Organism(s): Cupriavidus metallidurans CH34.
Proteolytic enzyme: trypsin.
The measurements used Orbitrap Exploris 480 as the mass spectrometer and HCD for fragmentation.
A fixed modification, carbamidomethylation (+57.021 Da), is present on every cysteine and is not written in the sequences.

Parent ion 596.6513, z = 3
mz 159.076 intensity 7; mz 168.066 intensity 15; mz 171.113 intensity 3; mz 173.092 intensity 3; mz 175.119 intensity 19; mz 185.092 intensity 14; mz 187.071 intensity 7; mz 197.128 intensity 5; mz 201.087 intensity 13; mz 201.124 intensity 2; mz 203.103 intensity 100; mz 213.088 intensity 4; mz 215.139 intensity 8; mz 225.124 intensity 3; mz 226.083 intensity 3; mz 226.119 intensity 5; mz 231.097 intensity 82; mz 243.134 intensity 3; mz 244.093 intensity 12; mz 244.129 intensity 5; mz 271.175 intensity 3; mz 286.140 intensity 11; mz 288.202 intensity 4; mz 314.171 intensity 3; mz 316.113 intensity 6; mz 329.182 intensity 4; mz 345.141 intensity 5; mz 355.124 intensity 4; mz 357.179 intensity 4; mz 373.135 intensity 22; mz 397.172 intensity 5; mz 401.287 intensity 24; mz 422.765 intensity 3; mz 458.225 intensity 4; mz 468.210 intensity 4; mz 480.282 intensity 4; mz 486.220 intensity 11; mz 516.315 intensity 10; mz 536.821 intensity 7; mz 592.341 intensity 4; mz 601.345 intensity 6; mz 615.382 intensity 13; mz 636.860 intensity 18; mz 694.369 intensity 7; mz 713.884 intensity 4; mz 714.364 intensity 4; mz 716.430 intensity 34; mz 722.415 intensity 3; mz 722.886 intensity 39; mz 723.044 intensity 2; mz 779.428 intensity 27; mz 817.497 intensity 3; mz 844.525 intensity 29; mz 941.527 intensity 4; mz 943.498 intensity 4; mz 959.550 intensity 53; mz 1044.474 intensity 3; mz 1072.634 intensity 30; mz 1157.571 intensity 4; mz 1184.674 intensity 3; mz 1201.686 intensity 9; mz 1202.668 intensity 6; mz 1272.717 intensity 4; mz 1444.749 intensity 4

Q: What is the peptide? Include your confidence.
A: TEIGDAEIDKTVDILR, probability 0.99

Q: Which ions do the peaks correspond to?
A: 159.076: int. DA-28 | 171.113: int. IG | 173.092: int. AE-28 | 175.119: y1 | 187.071: int. DA | 201.087: int. AE | 201.124: int. TV | 203.103: a2 | 213.088: b2-18 | 215.139: int. EI-28 | 225.124: int. EI-18 | 231.097: b2 | 243.134: int. EI | 244.093: int. GDA | 244.129: int. DK | 271.175: y2-17 | 286.140: int. IGD | 288.202: y2 | 314.171: int. AEI | 316.113: int. DAE | 357.179: int. IGDA | 373.135: int. GDAE | 401.287: y3 | 422.765: y7^2 | 480.282: y8^2 | 516.315: y4 | 536.821: y9^2 | 592.341: y10-18^2 | 601.345: y10^2 | 615.382: y5 | 636.860: y11^2 | 694.369: y12^2 | 713.884: y13-18^2 | 714.364: y13-17^2 | 716.430: y6 | 722.886: y13^2 | 779.428: y14^2 | 844.525: y7 | 959.550: y8 | 1072.634: y9 | 1201.686: y10 | 1272.717: y11 | 1444.749: y13

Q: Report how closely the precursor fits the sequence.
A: Using the theoretical m/z of 596.6510, one obtains an error of +0.5 ppm.

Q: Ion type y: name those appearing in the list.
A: y1, y2, y3, y4, y5, y6, y7, y8, y9, y10, y11, y12, y13 and y14.